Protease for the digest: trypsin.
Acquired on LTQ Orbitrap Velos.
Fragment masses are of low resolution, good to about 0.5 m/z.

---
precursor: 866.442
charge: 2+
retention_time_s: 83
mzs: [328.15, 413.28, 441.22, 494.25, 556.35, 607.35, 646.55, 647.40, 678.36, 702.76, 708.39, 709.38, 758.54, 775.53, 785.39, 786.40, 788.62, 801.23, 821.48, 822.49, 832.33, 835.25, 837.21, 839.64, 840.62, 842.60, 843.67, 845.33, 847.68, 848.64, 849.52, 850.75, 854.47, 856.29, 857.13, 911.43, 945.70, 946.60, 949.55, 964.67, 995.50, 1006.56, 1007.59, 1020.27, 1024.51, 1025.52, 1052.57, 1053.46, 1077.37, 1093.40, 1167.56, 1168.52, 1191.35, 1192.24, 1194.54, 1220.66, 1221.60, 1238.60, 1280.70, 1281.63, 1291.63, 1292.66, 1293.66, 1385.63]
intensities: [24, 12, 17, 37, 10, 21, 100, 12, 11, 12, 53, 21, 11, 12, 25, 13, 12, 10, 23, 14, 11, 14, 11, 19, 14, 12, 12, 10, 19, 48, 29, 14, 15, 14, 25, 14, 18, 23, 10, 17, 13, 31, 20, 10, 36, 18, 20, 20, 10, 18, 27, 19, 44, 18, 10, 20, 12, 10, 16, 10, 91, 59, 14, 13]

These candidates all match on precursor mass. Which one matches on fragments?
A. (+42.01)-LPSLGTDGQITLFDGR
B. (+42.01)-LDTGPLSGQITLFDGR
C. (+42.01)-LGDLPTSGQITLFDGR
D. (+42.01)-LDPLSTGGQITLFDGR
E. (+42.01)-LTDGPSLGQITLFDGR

Choose C, (+42.01)-LGDLPTSGQITLFDGR. Matched b and y ions: 11 for A, 12 for B, 18 for C, 11 for D and 11 for E.

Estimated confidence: 85%
Ion assignments:
ion	m/z
b3	328.15
a4	413.28
b4	441.22
y4	494.25
y5	607.35
y12++	646.55
y6	708.39
y6 isotope	709.38
y7	821.48
y7 isotope	822.49
b9	911.43
y8	949.55
y9	1006.56
y9 isotope	1007.59
b10	1024.51
b10 isotope	1025.52
y11	1194.54
b12-H2O	1220.66
b12-H2O isotope	1221.60
b12	1238.60
y12	1291.63
y12 isotope	1292.66
b13	1385.63